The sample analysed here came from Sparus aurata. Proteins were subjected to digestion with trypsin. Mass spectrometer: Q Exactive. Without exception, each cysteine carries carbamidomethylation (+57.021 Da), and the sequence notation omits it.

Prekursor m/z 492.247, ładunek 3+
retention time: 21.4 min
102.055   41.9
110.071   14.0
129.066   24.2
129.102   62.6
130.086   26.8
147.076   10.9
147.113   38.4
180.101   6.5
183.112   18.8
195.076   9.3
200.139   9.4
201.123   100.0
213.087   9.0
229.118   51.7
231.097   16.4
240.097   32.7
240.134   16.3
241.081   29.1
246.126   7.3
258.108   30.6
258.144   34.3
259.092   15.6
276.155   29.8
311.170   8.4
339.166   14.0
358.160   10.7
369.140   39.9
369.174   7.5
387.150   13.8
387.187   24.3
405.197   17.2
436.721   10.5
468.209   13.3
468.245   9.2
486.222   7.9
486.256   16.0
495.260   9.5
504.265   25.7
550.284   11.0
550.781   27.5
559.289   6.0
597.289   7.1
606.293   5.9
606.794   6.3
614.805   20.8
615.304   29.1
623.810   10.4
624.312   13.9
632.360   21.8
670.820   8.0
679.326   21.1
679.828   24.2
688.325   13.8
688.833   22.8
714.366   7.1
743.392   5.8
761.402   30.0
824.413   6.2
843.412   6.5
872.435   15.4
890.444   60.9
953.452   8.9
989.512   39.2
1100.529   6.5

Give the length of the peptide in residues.
12 residues.

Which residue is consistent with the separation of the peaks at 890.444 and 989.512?
The step is 99.068; valine (V) has residue mass 99.068 and matches it.

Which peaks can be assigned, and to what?
ion	m/z
imm E	102.055
y1-H2O	129.102
y1-NH3	130.086
y1	147.113
a2	201.123
b2	229.118
internal EE-CO	231.097
internal EQ-H2O	240.097
internal EE-H2O	241.081
internal EQ	258.108
y2-H2O	258.144
internal EE	259.092
y2	276.155
b3	358.160
internal EEQ-H2O	369.140
internal EEQ	387.150
y3-H2O	387.187
y3	405.197
y7-H2O++	436.721
b4-H2O	468.209
b4	486.222
y4-H2O	486.256
y8++	495.260
y4	504.265
y9-H2O++	550.284
y9-NH3++	550.781
y9++	559.289
y10-H2O++	614.805
y10-H2O++ isotope	615.304
y10++	623.810
y10++ isotope	624.312
y5	632.360
y11-H2O++	679.326
y11-H2O++ isotope	679.828
y11++	688.325
y11++ isotope	688.833
y6-H2O	743.392
y6	761.402
y7-H2O	872.435
y7	890.444
b8-H2O	953.452
y8	989.512

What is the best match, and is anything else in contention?
VEEQVEEKVEEK [high, 99%]

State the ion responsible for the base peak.
The signal at m/z 201.123 corresponds to a2, namely the first 2 residues (VE), charge 1+, minus CO.